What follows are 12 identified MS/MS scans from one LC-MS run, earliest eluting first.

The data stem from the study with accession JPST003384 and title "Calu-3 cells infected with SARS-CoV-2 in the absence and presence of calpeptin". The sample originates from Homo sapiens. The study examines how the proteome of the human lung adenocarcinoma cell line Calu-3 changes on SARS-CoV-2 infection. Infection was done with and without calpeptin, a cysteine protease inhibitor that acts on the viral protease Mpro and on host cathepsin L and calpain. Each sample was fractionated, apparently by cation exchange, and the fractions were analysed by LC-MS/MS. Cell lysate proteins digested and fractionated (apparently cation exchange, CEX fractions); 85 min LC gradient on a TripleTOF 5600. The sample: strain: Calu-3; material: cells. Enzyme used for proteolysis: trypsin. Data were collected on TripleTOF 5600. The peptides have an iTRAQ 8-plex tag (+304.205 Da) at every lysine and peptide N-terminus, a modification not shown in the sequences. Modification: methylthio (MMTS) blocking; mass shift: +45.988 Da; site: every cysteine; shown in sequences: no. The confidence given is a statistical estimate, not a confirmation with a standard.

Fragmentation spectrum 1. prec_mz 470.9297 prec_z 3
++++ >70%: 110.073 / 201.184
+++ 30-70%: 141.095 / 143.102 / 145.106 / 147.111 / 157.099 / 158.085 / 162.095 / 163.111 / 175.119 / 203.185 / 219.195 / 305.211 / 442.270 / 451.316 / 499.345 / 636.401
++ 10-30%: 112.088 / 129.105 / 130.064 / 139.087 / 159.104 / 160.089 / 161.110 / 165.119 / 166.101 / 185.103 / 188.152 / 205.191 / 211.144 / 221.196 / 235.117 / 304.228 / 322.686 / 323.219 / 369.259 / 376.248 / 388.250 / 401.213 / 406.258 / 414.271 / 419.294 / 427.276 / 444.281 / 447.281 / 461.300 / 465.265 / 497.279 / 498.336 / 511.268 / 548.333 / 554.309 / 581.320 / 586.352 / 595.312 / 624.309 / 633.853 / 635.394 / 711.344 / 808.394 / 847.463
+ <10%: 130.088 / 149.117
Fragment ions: 175.119 -> y1, 624.309 -> y5, 711.344 -> y6, 808.394 -> y7, 376.248 -> b1, 447.281 -> b2, 586.352 -> b3-NH3, 419.294 -> a2, 112.088 -> immonium R-NH3, 305.211 -> whole tag
Match: AARPSSFQSR
How sure: strong
Calculated mass: 1409.7682 Da
Precursor error: -0.7 ppm
Explained intensity: 17%
Cleavages seen: 6 of 9
Protein's organism: Homo sapiens

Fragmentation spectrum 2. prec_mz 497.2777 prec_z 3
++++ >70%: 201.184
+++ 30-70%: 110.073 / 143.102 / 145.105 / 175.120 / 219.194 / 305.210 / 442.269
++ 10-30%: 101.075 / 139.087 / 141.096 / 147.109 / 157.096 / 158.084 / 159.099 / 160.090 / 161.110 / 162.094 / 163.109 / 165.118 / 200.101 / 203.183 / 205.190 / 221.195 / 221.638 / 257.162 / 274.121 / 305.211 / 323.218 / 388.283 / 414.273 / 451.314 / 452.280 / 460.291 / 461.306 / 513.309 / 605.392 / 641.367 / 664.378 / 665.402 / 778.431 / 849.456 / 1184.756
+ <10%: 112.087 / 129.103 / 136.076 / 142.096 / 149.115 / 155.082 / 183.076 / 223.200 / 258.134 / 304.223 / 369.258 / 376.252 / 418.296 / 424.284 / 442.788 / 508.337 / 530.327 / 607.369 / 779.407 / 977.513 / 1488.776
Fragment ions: 175.120 -> y1, 460.291 -> y4, 664.378 -> y6, 778.431 -> y7, 849.456 -> y8, 977.513 -> y9, 442.269 -> b1, 221.638 -> b1²⁺, 513.309 -> b2, 257.162 -> b2²⁺, 641.367 -> b3, 414.273 -> a1, 110.073 -> immonium H, 112.087 -> immonium R-NH3, 305.211 -> whole tag
Match: HAQANGFSVVR
How sure: very strong
Calculated mass: 1488.8104 Da
Precursor error: +0.6 ppm
Explained intensity: 27%
Cleavages seen: 7 of 10
Protein's organism: Homo sapiens

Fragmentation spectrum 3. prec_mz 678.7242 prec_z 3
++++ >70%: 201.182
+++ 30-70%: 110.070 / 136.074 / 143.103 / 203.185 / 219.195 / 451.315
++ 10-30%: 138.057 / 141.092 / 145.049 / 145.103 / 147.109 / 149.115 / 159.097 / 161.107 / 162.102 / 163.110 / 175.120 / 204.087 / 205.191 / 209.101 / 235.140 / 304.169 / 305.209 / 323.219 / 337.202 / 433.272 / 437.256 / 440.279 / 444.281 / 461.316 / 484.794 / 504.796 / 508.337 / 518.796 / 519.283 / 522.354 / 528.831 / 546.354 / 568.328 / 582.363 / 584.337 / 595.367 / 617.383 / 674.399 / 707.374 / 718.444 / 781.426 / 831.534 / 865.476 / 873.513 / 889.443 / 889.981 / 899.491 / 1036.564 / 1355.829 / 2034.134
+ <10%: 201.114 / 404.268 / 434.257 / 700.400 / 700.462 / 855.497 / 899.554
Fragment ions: 451.315 -> y1, 522.354 -> y2, 461.316 -> b1, 337.202 -> b3²⁺, 873.513 -> b5, 437.256 -> b5²⁺, 1036.564 -> b6, 518.796 -> b6²⁺, 568.328 -> b7²⁺, 707.374 -> b9²⁺, 718.444 -> y4-H2O, 855.497 -> b5-H2O, 136.074 -> immonium Y
Match: RPDVTYVYDVAK
How sure: very strong
Calculated mass: 2033.1407 Da
Precursor error: +4.9 ppm
Explained intensity: 24%
Cleavages seen: 8 of 11
Protein's organism: Homo sapiens

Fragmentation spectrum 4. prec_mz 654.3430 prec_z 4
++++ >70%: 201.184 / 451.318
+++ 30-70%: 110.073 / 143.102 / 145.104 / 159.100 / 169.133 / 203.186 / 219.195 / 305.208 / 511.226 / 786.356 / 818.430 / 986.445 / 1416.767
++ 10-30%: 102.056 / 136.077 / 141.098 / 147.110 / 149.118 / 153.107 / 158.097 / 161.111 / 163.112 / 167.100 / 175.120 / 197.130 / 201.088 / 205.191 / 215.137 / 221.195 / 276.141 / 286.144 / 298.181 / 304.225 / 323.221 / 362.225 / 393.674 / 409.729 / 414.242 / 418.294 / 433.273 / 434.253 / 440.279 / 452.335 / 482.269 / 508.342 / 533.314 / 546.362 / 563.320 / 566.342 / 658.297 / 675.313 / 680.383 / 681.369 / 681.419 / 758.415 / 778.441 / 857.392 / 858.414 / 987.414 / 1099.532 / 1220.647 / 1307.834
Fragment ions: 451.318 -> y1, 566.342 -> y2, 681.369 -> y3, 818.430 -> y4, 1220.647 -> y8, 1416.767 -> y10, 758.415 -> y11²⁺, 511.226 -> b2, 658.297 -> b3, 786.356 -> b4, 857.392 -> b5, 986.445 -> b6, 1099.532 -> b7, 102.056 -> immonium E, 110.073 -> immonium H
Match: GCFQAEIVPVTTTVHDDK
How sure: very strong
Calculated mass: 2613.3392 Da
Precursor error: +1.4 ppm
Explained intensity: 35%
Cleavages seen: 12 of 17
Protein's organism: Homo sapiens

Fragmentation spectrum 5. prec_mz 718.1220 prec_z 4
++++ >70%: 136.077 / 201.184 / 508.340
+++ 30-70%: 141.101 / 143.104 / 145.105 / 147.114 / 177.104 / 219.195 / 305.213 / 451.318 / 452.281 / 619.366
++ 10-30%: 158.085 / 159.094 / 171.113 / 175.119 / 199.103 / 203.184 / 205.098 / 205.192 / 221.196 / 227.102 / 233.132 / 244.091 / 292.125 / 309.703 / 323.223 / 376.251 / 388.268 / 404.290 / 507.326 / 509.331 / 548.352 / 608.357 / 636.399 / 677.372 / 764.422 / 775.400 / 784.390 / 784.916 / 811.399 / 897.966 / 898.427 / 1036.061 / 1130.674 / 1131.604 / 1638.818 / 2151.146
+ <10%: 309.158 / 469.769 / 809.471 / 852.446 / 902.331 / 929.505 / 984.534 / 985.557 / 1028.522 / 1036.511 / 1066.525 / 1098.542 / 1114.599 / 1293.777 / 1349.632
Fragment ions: 451.318 -> y1, 508.340 -> y2, 636.399 -> y3, 452.281 -> b1, 784.390 -> b11²⁺, 1638.818 -> b12, 897.966 -> b14²⁺, 619.366 -> y3-NH3, 811.399 -> b12-NH3²⁺, 136.077 -> immonium Y, 305.213 -> whole tag
Match: FGVQMDRVDQSAVGFEYQGK
How sure: strong
Calculated mass: 2868.4690 Da
Precursor error: -3.5 ppm
Explained intensity: 32%
Cleavages seen: 7 of 19
Protein's organism: Homo sapiens

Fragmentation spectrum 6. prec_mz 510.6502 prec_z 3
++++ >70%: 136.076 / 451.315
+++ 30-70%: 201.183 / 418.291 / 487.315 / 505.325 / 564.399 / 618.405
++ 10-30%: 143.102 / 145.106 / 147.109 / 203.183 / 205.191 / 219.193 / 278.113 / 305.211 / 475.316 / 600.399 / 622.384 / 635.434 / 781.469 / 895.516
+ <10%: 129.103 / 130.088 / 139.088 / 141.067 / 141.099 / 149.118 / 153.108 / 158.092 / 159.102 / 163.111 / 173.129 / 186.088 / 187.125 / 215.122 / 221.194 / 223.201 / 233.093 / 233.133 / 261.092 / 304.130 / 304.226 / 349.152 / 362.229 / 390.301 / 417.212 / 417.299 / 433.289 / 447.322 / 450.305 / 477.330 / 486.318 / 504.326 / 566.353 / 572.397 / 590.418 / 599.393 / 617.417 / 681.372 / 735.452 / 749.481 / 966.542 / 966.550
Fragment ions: 451.315 -> y1, 564.399 -> y2, 635.434 -> y3, 749.481 -> y4, 418.291 -> b1, 505.325 -> b2, 618.405 -> b3, 781.469 -> b4, 895.516 -> b5, 966.550 -> b6, 487.315 -> b2-H2O, 600.399 -> b3-H2O, 390.301 -> a1, 477.330 -> a2, 590.418 -> a3, 278.113 -> internal-YN, 136.076 -> immonium Y, 305.211 -> whole tag
Match: LSIYNALK
How sure: strong
Calculated mass: 1528.9438 Da
Precursor error: -9.8 ppm
Explained intensity: 63%
Cleavages seen: 7 of 7
Protein's organism: Homo sapiens

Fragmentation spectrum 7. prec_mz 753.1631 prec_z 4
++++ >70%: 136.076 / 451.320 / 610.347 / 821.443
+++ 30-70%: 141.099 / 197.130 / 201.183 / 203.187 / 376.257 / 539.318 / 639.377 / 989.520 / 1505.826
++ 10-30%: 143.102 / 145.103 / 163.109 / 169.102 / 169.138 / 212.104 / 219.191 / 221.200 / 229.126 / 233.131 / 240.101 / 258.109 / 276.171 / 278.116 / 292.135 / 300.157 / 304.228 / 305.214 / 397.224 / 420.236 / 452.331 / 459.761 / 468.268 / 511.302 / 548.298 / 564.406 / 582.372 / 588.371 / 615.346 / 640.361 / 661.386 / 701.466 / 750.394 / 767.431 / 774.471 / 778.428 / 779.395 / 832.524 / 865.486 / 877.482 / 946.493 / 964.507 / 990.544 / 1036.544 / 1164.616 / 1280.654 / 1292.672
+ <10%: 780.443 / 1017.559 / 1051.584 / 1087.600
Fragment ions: 451.320 -> y1, 588.371 -> y2, 701.466 -> y3, 767.431 -> y11²⁺, 865.486 -> y13²⁺, 539.318 -> b2, 610.347 -> b3, 821.443 -> b6, 989.520 -> b8, 1280.654 -> b10, 212.104 -> internal-PGG, 136.076 -> immonium Y, 305.214 -> whole tag
Match: AYAPGGPAYQPVVEAFGTDILHK
How sure: strong
Calculated mass: 3008.6221 Da
Precursor error: +0.4 ppm
Explained intensity: 35%
Cleavages seen: 9 of 22
Protein's organism: Homo sapiens

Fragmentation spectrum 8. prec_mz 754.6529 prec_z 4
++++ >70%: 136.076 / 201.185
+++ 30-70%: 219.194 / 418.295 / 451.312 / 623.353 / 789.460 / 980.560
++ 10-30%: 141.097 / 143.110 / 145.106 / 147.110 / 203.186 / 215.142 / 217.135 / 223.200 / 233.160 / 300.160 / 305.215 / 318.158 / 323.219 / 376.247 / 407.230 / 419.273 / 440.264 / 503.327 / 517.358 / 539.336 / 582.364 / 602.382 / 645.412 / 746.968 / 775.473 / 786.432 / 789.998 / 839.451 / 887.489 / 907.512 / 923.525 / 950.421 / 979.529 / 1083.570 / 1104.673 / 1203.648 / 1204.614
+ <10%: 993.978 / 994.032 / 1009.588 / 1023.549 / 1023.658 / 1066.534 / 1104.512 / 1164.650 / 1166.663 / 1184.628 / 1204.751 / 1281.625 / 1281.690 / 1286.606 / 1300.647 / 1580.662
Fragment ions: 451.312 -> y1, 786.432 -> y4, 887.489 -> y5, 418.295 -> b1, 517.358 -> b2, 645.412 -> b3, 923.525 -> b5, 994.032 -> b15²⁺, 136.076 -> immonium Y, 305.215 -> whole tag
Match: LVQDYGLESEVAQHLAATYGDK
How sure: strong
Calculated mass: 3014.5810 Da
Precursor error: +0.5 ppm
Explained intensity: 26%
Cleavages seen: 8 of 21
Protein's organism: Homo sapiens

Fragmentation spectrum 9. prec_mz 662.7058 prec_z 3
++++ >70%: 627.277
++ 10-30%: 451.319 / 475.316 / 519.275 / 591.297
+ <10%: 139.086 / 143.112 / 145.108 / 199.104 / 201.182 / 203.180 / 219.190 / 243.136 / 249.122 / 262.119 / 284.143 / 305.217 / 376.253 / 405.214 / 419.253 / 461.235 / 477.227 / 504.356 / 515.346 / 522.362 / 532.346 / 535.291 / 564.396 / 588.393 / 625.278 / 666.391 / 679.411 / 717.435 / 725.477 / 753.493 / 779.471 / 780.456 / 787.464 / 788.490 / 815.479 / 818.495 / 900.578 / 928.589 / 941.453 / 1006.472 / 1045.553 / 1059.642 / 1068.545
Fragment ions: 451.319 -> y1, 679.411 -> y3, 376.253 -> b1, 475.316 -> b2, 588.393 -> b3, 717.435 -> b4, 788.490 -> b5, 591.297 -> y8-NH3²⁺
Match: AVLEALGSCLNNK
How sure: very strong
Calculated mass: 1985.0899 Da
Precursor error: +2.8 ppm
Explained intensity: 23%
Cleavages seen: 7 of 12
Protein's organism: Homo sapiens

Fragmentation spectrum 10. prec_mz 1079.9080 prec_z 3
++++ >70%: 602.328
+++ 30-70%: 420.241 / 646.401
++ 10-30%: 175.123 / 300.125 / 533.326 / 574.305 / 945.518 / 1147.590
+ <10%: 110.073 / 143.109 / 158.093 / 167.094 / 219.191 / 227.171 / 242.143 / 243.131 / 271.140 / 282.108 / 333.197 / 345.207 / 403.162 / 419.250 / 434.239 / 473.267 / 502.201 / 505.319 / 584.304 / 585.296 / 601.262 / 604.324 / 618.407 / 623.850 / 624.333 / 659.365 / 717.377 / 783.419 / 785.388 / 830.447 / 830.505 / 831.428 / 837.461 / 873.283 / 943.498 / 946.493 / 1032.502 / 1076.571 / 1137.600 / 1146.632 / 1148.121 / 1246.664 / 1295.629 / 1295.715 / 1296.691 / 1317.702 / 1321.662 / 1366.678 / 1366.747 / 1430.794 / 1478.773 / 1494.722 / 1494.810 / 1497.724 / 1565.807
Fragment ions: 434.239 -> y4, 602.328 -> y6, 830.447 -> y8, 1137.600 -> y11, 1565.807 -> y16, 783.419 -> y16²⁺, 420.241 -> b1, 533.326 -> b2, 646.401 -> b3, 830.505 -> b5, 945.518 -> b6, 1076.571 -> b7, 1147.590 -> b8, 1246.664 -> b9, 1317.702 -> b10, 1430.794 -> b11, 1148.121 -> b20²⁺, 158.093 -> y1-NH3, 584.304 -> y6-H2O, 585.296 -> y6-NH3, 505.319 -> a2, 618.407 -> a3, 271.140 -> internal-AQA, 502.201 -> internal-PSDMA, 110.073 -> immonium H
Match: DLLPSDMAVALLEAQAGTGHIIDPATSAR
How sure: very strong
Calculated mass: 3236.7018 Da
Precursor error: +0.1 ppm
Explained intensity: 68%
Cleavages seen: 16 of 28
Protein's organism: Homo sapiens

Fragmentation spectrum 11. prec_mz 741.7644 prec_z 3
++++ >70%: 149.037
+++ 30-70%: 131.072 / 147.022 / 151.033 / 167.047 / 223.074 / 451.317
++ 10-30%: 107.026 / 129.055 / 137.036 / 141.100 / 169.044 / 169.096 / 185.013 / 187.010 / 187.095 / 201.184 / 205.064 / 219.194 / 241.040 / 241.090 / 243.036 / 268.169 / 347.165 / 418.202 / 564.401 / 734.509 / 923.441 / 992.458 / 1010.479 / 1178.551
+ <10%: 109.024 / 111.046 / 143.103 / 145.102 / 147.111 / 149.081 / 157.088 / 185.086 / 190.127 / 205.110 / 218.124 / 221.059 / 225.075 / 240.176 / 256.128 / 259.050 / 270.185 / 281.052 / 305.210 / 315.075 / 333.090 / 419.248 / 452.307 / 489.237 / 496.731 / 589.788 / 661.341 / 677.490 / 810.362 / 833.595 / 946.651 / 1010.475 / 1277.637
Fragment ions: 451.317 -> y1, 564.401 -> y2, 677.490 -> y3, 734.509 -> y4, 946.651 -> y6, 419.248 -> b1, 810.362 -> b5, 923.441 -> b6, 1010.475 -> b7, 1178.551 -> b9, 1277.637 -> b10, 992.458 -> b7-H2O
Match: NAGNCLSPAVIVGLLK
How sure: very strong
Calculated mass: 2222.2740 Da
Precursor error: -1.2 ppm
Explained intensity: 18%
Cleavages seen: 10 of 15
Protein's organism: Homo sapiens

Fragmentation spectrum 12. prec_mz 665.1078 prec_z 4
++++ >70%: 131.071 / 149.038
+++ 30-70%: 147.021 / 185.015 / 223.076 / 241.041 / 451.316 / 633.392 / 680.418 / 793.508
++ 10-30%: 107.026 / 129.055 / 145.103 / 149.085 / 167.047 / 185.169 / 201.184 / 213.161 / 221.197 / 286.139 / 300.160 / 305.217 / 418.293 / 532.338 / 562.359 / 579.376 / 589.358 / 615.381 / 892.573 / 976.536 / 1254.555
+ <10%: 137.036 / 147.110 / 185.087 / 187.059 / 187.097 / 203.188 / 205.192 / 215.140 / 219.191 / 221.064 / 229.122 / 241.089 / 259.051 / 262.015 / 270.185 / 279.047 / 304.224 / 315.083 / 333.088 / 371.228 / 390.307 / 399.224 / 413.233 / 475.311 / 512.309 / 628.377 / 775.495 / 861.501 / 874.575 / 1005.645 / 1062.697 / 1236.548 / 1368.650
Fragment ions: 451.316 -> y1, 579.376 -> y2, 680.418 -> y3, 793.508 -> y4, 892.573 -> y5, 1005.645 -> y6, 1062.697 -> y7, 418.293 -> b1, 475.311 -> b2, 532.338 -> b3, 633.392 -> b4, 861.501 -> b6, 976.536 -> b7, 1254.555 -> b9, 562.359 -> y2-NH3, 775.495 -> y4-H2O, 874.575 -> y5-H2O, 615.381 -> b4-H2O, 1236.548 -> b9-H2O, 390.307 -> a1, 286.139 -> internal-VEG, 399.224 -> internal-LVEG
Match: LGGTIDDCELVEGLVLTQK
How sure: strong
Calculated mass: 2656.4277 Da
Precursor error: -9.6 ppm
Explained intensity: 36%
Cleavages seen: 14 of 18
Protein's organism: Homo sapiens